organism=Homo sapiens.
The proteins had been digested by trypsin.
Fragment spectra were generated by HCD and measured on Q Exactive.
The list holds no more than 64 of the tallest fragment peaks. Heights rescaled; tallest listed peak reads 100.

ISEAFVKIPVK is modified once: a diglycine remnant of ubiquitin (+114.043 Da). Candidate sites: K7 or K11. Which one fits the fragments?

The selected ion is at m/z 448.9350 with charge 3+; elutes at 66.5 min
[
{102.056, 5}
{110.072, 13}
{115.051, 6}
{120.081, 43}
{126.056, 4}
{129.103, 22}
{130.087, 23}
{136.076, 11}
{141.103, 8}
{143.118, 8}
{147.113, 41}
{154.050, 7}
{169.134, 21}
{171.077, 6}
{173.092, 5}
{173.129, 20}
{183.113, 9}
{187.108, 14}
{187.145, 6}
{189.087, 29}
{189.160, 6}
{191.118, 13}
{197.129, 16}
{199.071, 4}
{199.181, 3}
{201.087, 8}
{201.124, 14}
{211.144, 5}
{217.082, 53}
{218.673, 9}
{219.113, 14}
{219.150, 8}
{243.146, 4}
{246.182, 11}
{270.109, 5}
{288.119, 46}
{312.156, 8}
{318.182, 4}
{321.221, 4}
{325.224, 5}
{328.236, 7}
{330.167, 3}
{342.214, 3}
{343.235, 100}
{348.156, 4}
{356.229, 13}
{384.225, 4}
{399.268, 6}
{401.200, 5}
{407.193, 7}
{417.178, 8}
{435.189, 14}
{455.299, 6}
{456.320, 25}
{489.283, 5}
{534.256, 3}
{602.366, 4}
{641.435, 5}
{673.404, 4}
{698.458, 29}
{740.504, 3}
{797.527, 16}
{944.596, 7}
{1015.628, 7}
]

The modification resides on K7; written in full, ISEAFVK[GG]IPVK. Putting the modification on K7 matches y1 at 147.113, y3 at 343.235 and y4 at 456.320; putting it on K11 does not.

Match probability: 99%
Fragment annotation: 102.056: immonium E, 120.081: immonium F, 129.103: y1-H2O, 130.087: y1-NH3, 147.113: y1, 169.134: internal PV-CO, 173.092: internal EA-CO, 173.129: a2, 183.113: b2-H2O, 189.087: internal SE-CO, 191.118: internal AF-CO, 197.129: internal PV, 199.071: internal SE-H2O, 201.087: internal EA, 201.124: b2, 211.144: internal IP, 217.082: internal SE, 219.113: internal AF, 246.182: y2, 270.109: internal SEA-H2O, 288.119: internal SEA, 312.156: b3-H2O, 318.182: internal AFV, 325.224: y3-H2O, 328.236: internal K[GG]I-CO, 330.167: b3, 342.214: internal VK[GG], 343.235: y3, 348.156: internal EAF, 356.229: internal K[GG]I, 399.268: y6²⁺, 401.200: b4, 435.189: internal SEAF, 455.299: internal VK[GG]I, 456.320: y4, 489.283: internal FVK[GG], 602.366: internal FVK[GG]I, 698.458: y5, 797.527: y6, 944.596: y7, 1015.628: y8